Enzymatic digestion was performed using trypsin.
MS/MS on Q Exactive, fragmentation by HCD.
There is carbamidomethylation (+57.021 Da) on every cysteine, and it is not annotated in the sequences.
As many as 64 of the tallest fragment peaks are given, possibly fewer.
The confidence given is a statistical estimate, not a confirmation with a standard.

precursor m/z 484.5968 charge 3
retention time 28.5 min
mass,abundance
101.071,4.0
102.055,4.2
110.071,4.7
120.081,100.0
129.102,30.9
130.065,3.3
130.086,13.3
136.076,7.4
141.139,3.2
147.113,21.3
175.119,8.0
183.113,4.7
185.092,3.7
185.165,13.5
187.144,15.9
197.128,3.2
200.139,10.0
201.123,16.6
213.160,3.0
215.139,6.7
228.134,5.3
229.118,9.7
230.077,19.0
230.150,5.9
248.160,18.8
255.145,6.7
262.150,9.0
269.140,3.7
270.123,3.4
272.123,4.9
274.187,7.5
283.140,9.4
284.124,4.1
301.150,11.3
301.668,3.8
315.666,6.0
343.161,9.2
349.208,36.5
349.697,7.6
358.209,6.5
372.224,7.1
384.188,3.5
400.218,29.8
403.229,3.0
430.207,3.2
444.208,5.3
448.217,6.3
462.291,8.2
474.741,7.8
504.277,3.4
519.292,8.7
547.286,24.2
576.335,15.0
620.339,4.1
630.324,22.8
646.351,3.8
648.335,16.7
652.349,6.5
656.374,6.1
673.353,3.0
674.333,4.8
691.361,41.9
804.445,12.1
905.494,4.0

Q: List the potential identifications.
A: KGDVFTLDNITTK
Certainty: 0.99

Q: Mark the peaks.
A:
* 120.081 = Imm-F
* 129.102 = y1-18
* 130.086 = y1-17
* 147.113 = y1
* 187.144 = internal TL-28
* 197.128 = internal TL-18
* 200.139 = internal NI-28
* 201.123 = internal LD-28
* 215.139 = internal TL
* 228.134 = internal NI
* 229.118 = internal LD
* 230.077 = internal DN
* 230.150 = y2-18
* 248.160 = y2
* 272.123 = internal GDV
* 283.140 = b3-18
* 284.124 = b3-17
* 301.150 = b3
* 315.666 = b6-18(2+)
* 343.161 = internal LDN
* 349.208 = y3
* 372.224 = a4
* 400.218 = b4
* 444.208 = internal TLDN
* 462.291 = y4
* 519.292 = a5
* 547.286 = b5
* 576.335 = y5
* 620.339 = a6
* 630.324 = b6-18
* 648.335 = b6
* 673.353 = y6-18
* 674.333 = y6-17
* 691.361 = y6
* 804.445 = y7
* 905.494 = y8

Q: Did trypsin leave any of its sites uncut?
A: Cleavage did not occur after K1; the total is 1.

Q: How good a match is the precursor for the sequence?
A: Error +1.2 ppm vs. calculated m/z 484.5962.

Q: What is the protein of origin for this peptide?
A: Sialic acid synthase NeuB (neuB, B6EHB9), residues 295 to 307.

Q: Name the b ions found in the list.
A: b3, b4, b5 and b6.